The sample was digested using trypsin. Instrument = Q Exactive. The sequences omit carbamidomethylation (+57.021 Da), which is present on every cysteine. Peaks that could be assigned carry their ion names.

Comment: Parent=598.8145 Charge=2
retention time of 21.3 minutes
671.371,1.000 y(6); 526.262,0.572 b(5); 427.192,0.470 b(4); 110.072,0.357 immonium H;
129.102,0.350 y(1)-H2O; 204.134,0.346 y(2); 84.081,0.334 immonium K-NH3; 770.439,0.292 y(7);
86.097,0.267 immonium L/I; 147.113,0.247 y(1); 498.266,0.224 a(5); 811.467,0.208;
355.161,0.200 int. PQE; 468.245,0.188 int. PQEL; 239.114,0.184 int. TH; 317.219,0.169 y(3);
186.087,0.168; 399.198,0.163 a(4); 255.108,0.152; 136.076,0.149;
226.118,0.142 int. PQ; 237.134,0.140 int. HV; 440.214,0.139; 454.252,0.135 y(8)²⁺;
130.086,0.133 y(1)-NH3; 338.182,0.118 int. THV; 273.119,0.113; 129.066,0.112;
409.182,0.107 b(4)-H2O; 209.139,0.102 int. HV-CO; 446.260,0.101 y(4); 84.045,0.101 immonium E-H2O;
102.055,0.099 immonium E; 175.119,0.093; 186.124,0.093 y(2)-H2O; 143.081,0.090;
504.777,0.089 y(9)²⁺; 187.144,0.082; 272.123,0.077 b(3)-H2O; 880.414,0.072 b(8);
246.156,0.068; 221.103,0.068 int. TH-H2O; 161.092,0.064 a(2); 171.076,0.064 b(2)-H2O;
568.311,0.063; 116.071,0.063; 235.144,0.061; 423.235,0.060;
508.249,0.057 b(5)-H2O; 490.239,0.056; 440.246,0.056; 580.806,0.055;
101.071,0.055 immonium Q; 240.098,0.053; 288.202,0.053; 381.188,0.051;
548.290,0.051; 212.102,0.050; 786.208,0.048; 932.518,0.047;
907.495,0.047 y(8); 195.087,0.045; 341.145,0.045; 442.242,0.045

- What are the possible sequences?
  1. STTHVPQELGK - 99%

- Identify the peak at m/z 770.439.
  Peak at m/z 770.439, assigned y(7): the last 7 residues (VPQELGK), charge 1+.

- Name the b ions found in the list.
  b4, b5 and b8.

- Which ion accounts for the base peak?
  m/z 671.371 is labelled y(6), which refers to the last 6 residues (PQELGK), charge 1+.

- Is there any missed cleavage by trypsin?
  No.